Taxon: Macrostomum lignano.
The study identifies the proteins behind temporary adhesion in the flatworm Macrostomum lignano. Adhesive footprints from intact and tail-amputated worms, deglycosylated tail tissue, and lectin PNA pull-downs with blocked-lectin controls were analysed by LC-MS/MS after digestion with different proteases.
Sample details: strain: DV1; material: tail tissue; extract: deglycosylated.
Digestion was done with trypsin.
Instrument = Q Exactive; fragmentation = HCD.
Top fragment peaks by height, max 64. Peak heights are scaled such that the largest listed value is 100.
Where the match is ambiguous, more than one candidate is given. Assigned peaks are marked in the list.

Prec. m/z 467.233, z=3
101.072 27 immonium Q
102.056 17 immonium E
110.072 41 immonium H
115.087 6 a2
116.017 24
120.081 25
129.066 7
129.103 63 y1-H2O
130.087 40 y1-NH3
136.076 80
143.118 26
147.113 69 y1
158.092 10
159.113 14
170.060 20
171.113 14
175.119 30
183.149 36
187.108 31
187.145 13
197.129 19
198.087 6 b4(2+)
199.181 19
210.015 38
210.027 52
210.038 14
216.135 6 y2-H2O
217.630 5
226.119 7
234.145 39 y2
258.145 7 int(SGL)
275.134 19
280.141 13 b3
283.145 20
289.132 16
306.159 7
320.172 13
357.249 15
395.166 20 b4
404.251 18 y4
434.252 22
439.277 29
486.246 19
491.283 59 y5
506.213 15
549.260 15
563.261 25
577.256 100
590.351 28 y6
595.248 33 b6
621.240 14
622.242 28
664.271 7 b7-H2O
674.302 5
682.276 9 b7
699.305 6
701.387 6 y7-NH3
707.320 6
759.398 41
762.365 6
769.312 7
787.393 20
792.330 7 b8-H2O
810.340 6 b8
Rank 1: AAHDAESQVSGLSK
Confidence: very high
Modifications: none
Molecular formula: C57H94N18O23
Calculated monoisotopic mass: 1398.6739 Da
Matched intensity: 36%
Bond coverage: 9 of 13
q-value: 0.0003
Observed mass: 1398.677 Da
Order not shown by the fragments: A1-H3, A5-E6, G11-L12